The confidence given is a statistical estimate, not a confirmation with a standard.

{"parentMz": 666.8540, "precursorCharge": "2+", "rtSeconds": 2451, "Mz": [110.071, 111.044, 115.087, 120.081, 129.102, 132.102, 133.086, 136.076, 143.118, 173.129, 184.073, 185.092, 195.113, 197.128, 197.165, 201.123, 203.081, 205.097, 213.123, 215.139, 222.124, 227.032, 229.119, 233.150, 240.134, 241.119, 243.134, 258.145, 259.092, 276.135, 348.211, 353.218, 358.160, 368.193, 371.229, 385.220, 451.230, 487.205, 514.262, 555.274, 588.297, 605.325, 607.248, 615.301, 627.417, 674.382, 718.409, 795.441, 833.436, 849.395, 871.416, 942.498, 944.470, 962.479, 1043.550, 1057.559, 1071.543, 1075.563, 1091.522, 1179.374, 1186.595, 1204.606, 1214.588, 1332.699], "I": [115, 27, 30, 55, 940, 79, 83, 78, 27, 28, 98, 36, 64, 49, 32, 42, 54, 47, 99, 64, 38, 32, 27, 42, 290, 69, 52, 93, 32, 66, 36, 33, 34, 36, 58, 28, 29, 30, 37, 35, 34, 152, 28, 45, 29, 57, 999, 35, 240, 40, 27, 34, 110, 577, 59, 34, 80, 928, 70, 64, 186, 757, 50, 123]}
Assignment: KELSEDEIRTL [very strong]
Mods: none; Elemental formula: C56H97N15O22; Calculated monoisotopic mass: 1331.6933 Da; Precursor mass error: +0.1 ppm; Intensity explained: 45%; Bond coverage: 5 of 10; Neutral mass: 1331.693 Da
Fragment assignments:
132.102,y1
233.150,y2
962.479,y8
1075.563,y9
1204.606,y10
258.145,b2
371.229,b3
215.139,y2-H2O
1057.559,y9-H2O
1186.595,y10-H2O
240.134,b2-H2O
241.119,b2-NH3
353.218,b3-H2O
1332.699,precursor
173.129,int LS-CO
201.123,int LS
243.134,int EL
358.160,int DEI
487.205,int EDEI
514.262,int DEIR

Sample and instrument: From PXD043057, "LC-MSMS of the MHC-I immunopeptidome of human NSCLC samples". Organism(s): Homo sapiens. Sample details: material: lung tumor tissue; clinical group: non-small cell lung carcinoma; extract: MHC class I immunoprecipitation (W6/32), eluted peptides. There was no protease digestion in this experiment. Acquired on orbitrap.